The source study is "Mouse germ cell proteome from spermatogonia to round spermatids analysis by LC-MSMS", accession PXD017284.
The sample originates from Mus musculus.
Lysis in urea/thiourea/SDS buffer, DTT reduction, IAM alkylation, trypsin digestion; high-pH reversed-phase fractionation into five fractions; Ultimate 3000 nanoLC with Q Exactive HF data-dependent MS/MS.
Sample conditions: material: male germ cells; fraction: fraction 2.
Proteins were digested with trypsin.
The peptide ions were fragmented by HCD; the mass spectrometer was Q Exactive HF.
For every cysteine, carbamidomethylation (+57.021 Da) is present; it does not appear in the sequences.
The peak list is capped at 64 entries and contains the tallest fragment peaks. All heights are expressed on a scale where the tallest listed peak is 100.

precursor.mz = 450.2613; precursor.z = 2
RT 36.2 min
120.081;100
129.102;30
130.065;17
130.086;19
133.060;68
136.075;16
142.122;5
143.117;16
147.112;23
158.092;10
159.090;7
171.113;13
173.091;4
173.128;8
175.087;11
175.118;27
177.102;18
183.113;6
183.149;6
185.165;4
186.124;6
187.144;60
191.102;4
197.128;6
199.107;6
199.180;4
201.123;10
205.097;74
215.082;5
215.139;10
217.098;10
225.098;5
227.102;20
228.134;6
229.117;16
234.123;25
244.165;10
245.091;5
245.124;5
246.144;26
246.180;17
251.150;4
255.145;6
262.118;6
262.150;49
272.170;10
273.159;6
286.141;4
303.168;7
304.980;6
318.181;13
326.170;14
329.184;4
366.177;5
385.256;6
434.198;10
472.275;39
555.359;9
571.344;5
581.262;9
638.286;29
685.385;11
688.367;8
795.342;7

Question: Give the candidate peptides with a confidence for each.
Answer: TLNVPEVK
Confidence in the match: confident, 98%

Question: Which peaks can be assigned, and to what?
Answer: {"187.14": "a2", "472.28": "y4", "129.10": "y1-H2O", "147.11": "y1", "130.09": "y1-NH3", "246.18": "y2", "685.39": "y6", "215.14": "b2", "197.13": "b2-H2O", "571.34": "y5", "329.18": "b3"}